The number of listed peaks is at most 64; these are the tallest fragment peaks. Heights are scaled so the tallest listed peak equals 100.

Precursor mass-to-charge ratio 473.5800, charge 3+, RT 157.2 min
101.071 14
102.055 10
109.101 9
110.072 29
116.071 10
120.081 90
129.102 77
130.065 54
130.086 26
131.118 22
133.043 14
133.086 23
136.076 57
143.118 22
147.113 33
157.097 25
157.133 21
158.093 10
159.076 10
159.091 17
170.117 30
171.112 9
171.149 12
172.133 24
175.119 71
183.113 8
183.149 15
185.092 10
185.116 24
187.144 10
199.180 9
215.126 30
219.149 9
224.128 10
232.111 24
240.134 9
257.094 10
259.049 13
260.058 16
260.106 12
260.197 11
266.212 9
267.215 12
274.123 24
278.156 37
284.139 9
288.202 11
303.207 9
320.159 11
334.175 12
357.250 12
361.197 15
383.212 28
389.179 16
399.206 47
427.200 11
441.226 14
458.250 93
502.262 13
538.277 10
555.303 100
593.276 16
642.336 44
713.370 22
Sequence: LC(cam)VYGLASPPWR
Reliability: near certain
Close rivals: -
Molecular formula: C66H99N17O16S | Mass error: +0.4 ppm | Share of listed intensity explained: 37% | Backbone bonds with an ion: 8 of 11 | From protein: Protein THEMIS2 (THEMIS2, Q5TEJ8) | Residues: 289-300 | Taxon: Homo sapiens | Measured neutral mass: 1417.718 Da
Peak annotations: 555.303 [y4]; 458.250 [y3]; 175.119 [y1]; 136.076 [Y immonium]; 642.336 [y5]; 278.156 [y4++]; 274.123 [b2]; 713.370 [y6]; 159.091 [W immonium]; 593.276 [b5]; 361.197 [y2]; 133.043 [C(cam) immonium]; 441.226 [y3-NH3]; 334.175 [YGL internal]; 320.159 [VYG internal]; 538.277 [y4-NH3]; 158.093 [y1-NH3]

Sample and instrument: Sample source (organism): Homo sapiens. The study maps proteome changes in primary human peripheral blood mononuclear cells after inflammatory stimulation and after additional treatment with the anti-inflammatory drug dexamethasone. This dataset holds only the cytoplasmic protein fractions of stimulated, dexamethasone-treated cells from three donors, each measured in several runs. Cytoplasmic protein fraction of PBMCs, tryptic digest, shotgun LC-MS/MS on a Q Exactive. Digestion enzyme: trypsin. Fragmentation was carried out by HCD.